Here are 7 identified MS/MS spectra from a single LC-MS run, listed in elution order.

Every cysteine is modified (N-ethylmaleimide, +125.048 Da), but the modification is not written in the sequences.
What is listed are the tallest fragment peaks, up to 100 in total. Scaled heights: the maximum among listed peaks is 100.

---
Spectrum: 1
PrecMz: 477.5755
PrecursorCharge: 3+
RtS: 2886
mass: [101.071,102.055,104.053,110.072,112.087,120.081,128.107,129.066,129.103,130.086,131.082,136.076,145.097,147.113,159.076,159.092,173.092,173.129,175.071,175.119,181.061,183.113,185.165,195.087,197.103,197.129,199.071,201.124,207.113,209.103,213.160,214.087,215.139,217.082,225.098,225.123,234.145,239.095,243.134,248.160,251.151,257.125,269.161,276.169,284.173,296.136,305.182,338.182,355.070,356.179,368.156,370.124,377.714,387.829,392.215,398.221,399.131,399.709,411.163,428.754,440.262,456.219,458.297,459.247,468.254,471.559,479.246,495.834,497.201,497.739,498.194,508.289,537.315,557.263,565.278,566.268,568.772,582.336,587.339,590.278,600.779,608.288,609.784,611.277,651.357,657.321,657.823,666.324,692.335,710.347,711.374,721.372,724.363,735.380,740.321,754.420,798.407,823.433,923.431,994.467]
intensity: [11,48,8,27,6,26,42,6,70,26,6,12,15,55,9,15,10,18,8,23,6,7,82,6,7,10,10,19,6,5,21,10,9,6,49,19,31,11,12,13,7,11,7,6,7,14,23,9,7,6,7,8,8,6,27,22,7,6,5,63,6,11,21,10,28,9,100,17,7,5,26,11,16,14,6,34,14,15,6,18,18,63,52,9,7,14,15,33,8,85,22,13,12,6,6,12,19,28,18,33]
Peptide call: VISHASDLQ(+0.98)SSASK [0.99]
Modified residues: deamidation on Q9
Error: -0.2 ppm
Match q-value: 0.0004
From protein: Pyruvate carboxylase (Pcb, Q0E9E2)
Species: Drosophila melanogaster
Peak annotations: 147.113 (y1); 234.145 (y2); 305.182 (y3); 392.215 (y4); 479.246 (y5); 608.288 (y6); 721.372 (y7); 923.431 (y9); 994.467 (y10); 497.739 (y10^2); 566.268 (y11^2); 609.784 (y12^2); 666.324 (y13^2); 213.160 (b2); 508.289 (b5); 710.347 (b7); 823.433 (b8); 129.103 (y1-H2O); 130.086 (y1-NH3); 590.278 (y6-H2O); 296.136 (y6-NH3^2); 557.263 (y11-H2O^2); 600.779 (y12-H2O^2); 657.321 (y13-H2O^2); 692.335 (b7-H2O); 185.165 (a2); 131.082 (AS-CO internal); 159.076 (AS internal); 173.129 (IS-CO internal); 175.071 (SS internal); 183.113 (IS-H2O internal); 197.103 (SH-CO internal); 199.071 (Q(+0.98)S-H2O internal); 201.124 (IS internal); 209.103 (HA internal); 215.139 (LQ(+0.98)-CO internal); 217.082 (Q(+0.98)S internal); 225.098 (SH internal); 243.134 (LQ(+0.98) internal); 338.182 (ISH internal); 411.163 (HASD internal); 110.072 (H immonium); 657.823 (y13-H2O^2+i)

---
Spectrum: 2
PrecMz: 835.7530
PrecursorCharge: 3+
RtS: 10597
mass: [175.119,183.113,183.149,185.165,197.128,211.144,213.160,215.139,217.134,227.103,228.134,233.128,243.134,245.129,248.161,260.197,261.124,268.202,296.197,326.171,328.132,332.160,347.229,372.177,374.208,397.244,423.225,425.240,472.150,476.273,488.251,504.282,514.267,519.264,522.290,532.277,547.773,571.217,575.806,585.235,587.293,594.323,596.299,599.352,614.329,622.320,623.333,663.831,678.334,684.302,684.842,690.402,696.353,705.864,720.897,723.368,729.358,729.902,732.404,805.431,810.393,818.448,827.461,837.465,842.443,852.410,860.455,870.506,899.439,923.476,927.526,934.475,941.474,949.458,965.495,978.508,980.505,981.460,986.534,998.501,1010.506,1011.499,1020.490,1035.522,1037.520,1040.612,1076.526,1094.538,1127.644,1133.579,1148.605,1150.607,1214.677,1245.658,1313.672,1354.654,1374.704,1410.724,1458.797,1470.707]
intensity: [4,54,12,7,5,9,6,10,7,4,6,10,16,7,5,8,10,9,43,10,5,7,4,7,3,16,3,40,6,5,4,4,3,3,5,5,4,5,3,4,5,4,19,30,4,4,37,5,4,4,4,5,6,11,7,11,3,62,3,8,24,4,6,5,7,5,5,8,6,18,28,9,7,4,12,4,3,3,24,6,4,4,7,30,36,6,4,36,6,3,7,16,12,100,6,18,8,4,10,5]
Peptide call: LEEIHTLEEPYLNLNCAHLK picked at isotope +1 [0.99]
Modified residues: only the fixed ones
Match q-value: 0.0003
From protein: DNA replication licensing factor MCM4 (dpa, Q26454)
Species: Drosophila melanogaster
Peak annotations: 260.197 (y2); 696.353 (y5); 810.393 (y6); 923.476 (y7); 1037.520 (y8); 519.264 (y8^2); 1150.607 (y9); 575.806 (y9^2); 1313.672 (y10); 1410.724 (y11); 705.864 (y11^2); 1010.506 (y16^2); 243.134 (b2); 372.177 (b3); 622.320 (b5); 723.368 (b6); 965.495 (b8); 1094.538 (b9); 547.773 (b9^2); 596.299 (b10^2); 1354.654 (b11); 1020.490 (y8-NH3); 1133.579 (y9-NH3); 818.448 (b7-H2O); 1076.526 (b9-H2O); 587.293 (b10-H2O^2); 215.139 (a2); 594.323 (a5); 374.208 (PYL internal); 488.251 (PYLN internal); 504.282 (YLNL internal)

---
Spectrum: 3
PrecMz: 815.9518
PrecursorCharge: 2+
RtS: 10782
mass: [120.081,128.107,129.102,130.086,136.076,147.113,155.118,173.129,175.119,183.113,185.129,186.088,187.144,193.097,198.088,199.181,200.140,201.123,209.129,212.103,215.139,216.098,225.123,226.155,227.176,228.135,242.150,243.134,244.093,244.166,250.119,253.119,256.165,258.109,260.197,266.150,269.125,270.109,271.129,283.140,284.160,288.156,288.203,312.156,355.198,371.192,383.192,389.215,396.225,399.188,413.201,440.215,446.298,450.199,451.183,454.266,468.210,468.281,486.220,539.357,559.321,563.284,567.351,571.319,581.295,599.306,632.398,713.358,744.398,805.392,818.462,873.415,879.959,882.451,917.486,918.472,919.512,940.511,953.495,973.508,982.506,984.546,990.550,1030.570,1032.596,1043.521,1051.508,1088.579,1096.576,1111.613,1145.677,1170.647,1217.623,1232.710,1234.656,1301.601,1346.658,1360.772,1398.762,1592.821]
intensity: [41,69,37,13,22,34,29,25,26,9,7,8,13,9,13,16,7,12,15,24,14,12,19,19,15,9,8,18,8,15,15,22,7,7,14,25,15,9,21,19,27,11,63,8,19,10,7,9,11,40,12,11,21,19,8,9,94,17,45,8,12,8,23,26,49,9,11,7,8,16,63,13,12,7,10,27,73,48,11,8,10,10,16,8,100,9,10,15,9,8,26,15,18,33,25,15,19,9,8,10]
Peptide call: (+42.01)-IDQSILTGESVSVIK [0.90]
Modified residues: acetylation on the N-terminus
Error: +4.0 ppm
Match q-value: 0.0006
From protein: Calcium-transporting ATPase sarcoplasmic/endoplasmic reticulum type (SERCA, P22700)
Species: Drosophila melanogaster
Peak annotations: 147.113 (y1); 260.197 (y2); 446.298 (y4); 632.398 (y6); 818.462 (y8); 919.512 (y9); 1032.596 (y10); 1145.677 (y11); 1232.710 (y12); 1360.772 (y13); 271.129 (b2); 399.188 (b3); 486.220 (b4); 599.306 (b5); 129.102 (y1-H2O); 130.086 (y1-NH3); 253.119 (b2-H2O); 468.210 (b4-H2O); 581.295 (b5-H2O); 128.107 (a1); 243.134 (a2); 371.192 (a3)

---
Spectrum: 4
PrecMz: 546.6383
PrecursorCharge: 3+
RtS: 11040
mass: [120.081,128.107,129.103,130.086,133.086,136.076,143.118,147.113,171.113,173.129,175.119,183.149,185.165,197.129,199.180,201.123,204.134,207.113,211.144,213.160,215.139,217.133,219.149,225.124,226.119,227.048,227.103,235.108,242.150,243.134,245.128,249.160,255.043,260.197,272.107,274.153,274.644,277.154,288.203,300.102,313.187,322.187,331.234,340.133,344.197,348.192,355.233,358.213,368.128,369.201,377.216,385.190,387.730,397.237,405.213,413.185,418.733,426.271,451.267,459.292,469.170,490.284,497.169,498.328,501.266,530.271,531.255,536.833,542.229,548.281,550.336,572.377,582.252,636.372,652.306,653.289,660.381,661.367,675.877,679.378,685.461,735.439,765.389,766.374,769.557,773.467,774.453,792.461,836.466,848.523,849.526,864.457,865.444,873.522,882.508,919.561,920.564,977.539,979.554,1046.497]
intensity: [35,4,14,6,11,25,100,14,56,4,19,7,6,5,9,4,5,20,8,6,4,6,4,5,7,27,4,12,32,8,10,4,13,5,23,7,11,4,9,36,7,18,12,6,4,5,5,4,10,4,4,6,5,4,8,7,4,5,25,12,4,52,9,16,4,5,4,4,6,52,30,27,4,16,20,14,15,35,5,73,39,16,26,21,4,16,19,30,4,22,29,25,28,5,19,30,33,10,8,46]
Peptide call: SQHDLAIVIIPQ(+0.98)FR [0.98]
Modified residues: deamidation on Q12
Error: -0.4 ppm
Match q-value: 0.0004
Peak annotations: 175.119 (y1); 322.187 (y2); 226.119 (y3^2); 548.281 (y4); 274.644 (y4^2); 661.367 (y5); 774.453 (y6); 387.730 (y6^2); 873.522 (y7); 652.306 (b6); 765.389 (b7); 864.457 (b8); 977.539 (b9); 530.271 (y4-H2O); 531.255 (y4-NH3); 836.466 (a8); 120.081 (F immonium)

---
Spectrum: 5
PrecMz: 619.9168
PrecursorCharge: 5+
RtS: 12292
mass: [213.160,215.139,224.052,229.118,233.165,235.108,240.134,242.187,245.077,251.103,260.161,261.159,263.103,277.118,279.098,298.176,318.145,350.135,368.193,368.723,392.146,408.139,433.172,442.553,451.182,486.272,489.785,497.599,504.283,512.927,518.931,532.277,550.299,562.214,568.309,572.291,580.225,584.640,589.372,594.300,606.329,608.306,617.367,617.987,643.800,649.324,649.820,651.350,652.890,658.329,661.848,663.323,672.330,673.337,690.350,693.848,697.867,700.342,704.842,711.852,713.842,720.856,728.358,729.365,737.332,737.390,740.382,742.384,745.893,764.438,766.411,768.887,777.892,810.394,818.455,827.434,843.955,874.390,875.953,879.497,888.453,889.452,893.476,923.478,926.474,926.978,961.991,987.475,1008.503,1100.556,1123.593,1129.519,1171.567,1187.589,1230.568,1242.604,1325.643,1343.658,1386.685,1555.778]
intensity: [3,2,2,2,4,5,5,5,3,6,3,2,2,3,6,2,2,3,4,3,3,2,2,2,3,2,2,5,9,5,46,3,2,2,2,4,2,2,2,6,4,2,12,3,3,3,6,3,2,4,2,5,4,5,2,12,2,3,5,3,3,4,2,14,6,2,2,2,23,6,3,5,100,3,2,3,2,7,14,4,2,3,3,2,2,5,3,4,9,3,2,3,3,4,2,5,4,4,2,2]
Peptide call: LKFDIFEDYATPVPAAQSLLHSM(+15.99)CKK picked at isotope +2 [0.99]
Modified residues: oxidation on M23
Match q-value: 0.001
From protein: GH01576p (msk, Q86NK4)
Species: Drosophila melanogaster
Peak annotations: 737.332 (y5); 874.390 (y6); 987.475 (y7); 1100.556 (y8); 1187.589 (y9); 594.300 (y9^2); 658.329 (y10^2); 1386.685 (y11); 693.848 (y11^2); 729.365 (y12^2); 777.892 (y13^2); 518.931 (y13^3); 827.434 (y14^2); 875.953 (y15^2); 926.474 (y16^2); 617.987 (y16^3); 961.991 (y17^2); 242.187 (b2); 504.283 (b4); 617.367 (b5); 764.438 (b6); 893.476 (b7); 1008.503 (b8); 1171.567 (b9); 1242.604 (b10); 1343.658 (b11); 672.330 (b11^2); 720.856 (b12^2); 673.337 (y5-CH4SO); 810.394 (y6-CH4SO); 923.478 (y7-CH4SO); 1123.593 (y9-CH4SO); 649.324 (y10-H2O^2); 649.820 (y10-NH3^2); 661.848 (y11-CH4SO^2); 745.893 (y13-CH4SO^2); 768.887 (y13-H2O^2); 843.955 (y15-CH4SO^2); 486.272 (b4-H2O); 1325.643 (b11-H2O); 663.323 (b11-H2O^2); 711.852 (b12-H2O^2); 589.372 (a5); 229.118 (DI internal); 233.165 (IF-CO internal); 235.108 (YA internal); 240.134 (PAA internal); 245.077 (ED internal); 251.103 (DY-CO internal); 261.159 (IF internal); 263.103 (FD internal); 277.118 (FE internal); 279.098 (DY internal); 298.176 (TPV internal); 350.135 (DYA internal); 368.193 (PAAQ internal); 392.146 (FED internal); 408.139 (EDY internal); 451.182 (DYAT internal); 568.309 (PAAQSL internal); 926.978 (y16^2+i)

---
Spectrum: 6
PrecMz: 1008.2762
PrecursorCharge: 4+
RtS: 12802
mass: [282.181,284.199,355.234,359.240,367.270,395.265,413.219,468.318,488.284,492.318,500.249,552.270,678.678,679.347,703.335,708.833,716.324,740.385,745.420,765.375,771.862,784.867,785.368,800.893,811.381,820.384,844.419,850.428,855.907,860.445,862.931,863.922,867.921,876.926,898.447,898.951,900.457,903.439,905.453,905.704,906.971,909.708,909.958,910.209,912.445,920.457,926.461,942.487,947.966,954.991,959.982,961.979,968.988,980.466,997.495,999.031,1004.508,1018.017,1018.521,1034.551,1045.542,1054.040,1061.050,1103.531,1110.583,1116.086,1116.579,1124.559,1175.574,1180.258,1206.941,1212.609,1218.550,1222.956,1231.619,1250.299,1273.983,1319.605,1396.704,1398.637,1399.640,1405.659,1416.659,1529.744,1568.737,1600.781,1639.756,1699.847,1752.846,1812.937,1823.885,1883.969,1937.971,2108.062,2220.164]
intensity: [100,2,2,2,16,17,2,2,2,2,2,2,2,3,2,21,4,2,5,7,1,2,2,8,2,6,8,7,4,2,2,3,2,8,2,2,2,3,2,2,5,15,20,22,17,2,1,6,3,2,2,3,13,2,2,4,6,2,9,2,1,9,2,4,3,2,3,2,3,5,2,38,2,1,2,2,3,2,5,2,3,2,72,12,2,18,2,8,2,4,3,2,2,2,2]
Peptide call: (+26.02)-LAALPPAFSSEKPYATEYALALVALPTDNEDKEEALR [0.90]
Modified residues: an acetaldehyde adduct on the N-terminus
Error: +3.3 ppm
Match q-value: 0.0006
From protein: Staphylococcal nuclease domain-containing protein 1 (Tudor-SN, Q9W0S7)
Species: Drosophila melanogaster
Peak annotations: 359.240 (y3); 488.284 (y4); 745.420 (y6); 860.445 (y7); 1103.531 (y9); 552.270 (y9^2); 1218.550 (y10); 1319.605 (y11); 1416.659 (y12); 708.833 (y12^2); 1529.744 (y13); 765.375 (y13^2); 1600.781 (y14); 800.893 (y14^2); 1699.847 (y15); 850.428 (y15^2); 1812.937 (y16); 906.971 (y16^2); 1883.969 (y17); 942.487 (y17^2); 999.031 (y18^2); 1034.551 (y19^2); 1116.086 (y20^2); 1396.704 (y25^2); 1180.258 (y32^3); 1212.609 (y33^3); 1250.299 (y34^3); 1273.983 (y35^3); 282.181 (b3); 395.265 (b4); 492.318 (b5); 1110.583 (b11); 900.457 (b17^2); 1398.637 (y12-H2O); 1399.640 (y12-NH3); 367.270 (a4); 284.199 (ALV internal); 355.234 (ALVA internal); 413.219 (PPAF internal); 500.249 (PPAFS internal); 1116.579 (y20^2+i)

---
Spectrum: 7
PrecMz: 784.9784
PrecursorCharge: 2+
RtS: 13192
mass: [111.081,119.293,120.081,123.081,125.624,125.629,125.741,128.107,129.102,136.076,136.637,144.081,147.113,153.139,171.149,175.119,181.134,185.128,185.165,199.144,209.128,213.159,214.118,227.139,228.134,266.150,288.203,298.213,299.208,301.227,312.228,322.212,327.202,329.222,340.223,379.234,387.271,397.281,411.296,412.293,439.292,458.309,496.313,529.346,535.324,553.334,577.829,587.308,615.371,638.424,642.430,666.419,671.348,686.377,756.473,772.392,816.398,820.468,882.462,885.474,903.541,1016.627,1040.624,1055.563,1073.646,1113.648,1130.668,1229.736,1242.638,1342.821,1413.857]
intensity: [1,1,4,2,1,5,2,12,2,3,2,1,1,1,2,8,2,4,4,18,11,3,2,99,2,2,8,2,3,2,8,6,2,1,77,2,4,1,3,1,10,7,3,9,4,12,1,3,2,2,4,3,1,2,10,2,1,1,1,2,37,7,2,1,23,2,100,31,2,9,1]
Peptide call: (+42.01)-LALVGGIFNLAAVLR [0.85]
Modified residues: acetylation on the N-terminus
Error: -1.8 ppm
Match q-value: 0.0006
Peak annotations: 175.119 (y1); 288.203 (y2); 387.271 (y3); 458.309 (y4); 529.346 (y5); 642.430 (y6); 756.473 (y7); 903.541 (y8); 1016.627 (y9); 1073.646 (y10); 1130.668 (y11); 1229.736 (y12); 615.371 (y12^2); 1342.821 (y13); 1413.857 (y14); 227.139 (b2); 340.223 (b3); 439.292 (b4); 496.313 (b5); 553.334 (b6); 666.419 (b7); 1113.648 (y11-NH3); 209.128 (b2-H2O); 322.212 (b3-H2O); 535.324 (b6-H2O); 128.107 (a1); 199.144 (a2); 312.228 (a3); 411.296 (a4); 638.424 (a7); 185.128 (AL internal); 185.165 (LV-CO internal); 213.159 (LV internal); 214.118 (VGG internal); 228.134 (NL internal); 327.202 (LVGG internal); 120.081 (F immonium)

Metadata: The sample was taken from Drosophila melanogaster. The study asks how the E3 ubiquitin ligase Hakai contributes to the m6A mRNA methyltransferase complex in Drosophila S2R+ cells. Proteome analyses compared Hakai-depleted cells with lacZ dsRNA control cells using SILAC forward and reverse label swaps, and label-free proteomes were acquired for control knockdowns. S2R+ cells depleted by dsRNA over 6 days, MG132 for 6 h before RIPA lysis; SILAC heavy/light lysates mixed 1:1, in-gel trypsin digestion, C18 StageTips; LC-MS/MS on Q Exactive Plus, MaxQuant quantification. The sample: strain: S2R+; material: cells; genotype: control knockdown (lacZ dsRNA). Enzyme used for proteolysis: trypsin. How were the spectra acquired? On Q Exactive Plus, using HCD.